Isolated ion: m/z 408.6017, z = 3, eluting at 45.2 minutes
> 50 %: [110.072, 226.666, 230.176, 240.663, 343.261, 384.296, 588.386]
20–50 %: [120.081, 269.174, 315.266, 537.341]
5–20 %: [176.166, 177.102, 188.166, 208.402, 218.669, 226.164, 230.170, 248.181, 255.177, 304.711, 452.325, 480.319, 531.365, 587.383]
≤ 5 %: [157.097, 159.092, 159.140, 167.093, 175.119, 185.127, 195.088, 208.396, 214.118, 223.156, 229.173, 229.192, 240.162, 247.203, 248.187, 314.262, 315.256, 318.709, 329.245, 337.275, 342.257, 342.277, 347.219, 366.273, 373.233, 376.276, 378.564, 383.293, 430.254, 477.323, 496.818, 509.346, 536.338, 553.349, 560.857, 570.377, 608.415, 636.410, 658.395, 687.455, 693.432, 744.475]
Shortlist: {"(tmt)-LHGTLPK(tmt)": "65%", "anything else": "35%"}
Measured neutral mass: 1222.783 Da
Annotated peaks: {"immonium H": 110.072, "internal HG-28": 167.093, "internal HG": 195.088, "b2(2+)": 240.663, "b3(2+)": 269.174, "a1": 315.256, "b1": 343.261, "y1": 376.276, "a2": 452.325, "b2": 480.319, "a3": 509.346, "b3": 537.341, "y4": 687.455, "y5": 744.475}

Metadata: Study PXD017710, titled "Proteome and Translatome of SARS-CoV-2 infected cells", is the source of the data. The sample analysed here came from Homo sapiens. Experimental condition: run type: fraction series; material: cells; fraction: 8. Protease for the digest: trypsin. Instrument and fragmentation method: Q Exactive HF, HCD.